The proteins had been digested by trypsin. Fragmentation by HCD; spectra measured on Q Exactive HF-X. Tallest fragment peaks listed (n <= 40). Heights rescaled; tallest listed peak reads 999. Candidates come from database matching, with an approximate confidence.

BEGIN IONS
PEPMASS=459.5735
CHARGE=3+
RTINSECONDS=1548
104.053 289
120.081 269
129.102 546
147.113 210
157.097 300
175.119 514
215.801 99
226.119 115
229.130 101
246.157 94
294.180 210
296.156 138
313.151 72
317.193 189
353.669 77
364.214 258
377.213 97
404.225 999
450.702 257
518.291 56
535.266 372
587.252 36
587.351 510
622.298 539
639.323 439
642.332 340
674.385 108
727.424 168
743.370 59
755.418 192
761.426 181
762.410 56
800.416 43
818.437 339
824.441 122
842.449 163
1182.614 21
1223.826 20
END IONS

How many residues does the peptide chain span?
The peptide is 14 residues long.

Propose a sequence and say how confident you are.
VGQRGSGLSMSAAR (99%)

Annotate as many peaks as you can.
imm. M = 104.05 | a2 = 129.10 | b2 = 157.10 | y1 = 175.12 | y2-NH3 = 229.13 | y2 = 246.16 | y3 = 317.19 | y4 = 404.23 | y5 = 535.27 | y6 = 622.30 | y13^2 = 639.32 | b7 = 642.33 | a8 = 727.42 | b8 = 755.42 | b9-H2O = 824.44 | b9 = 842.45

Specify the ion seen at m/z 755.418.
At m/z 755.418 the ion is b8, which denotes the first 8 residues (VGQRGSGL), charge 1+.

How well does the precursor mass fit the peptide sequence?
theoretical_mz=459.5736; error=-0.3 ppm.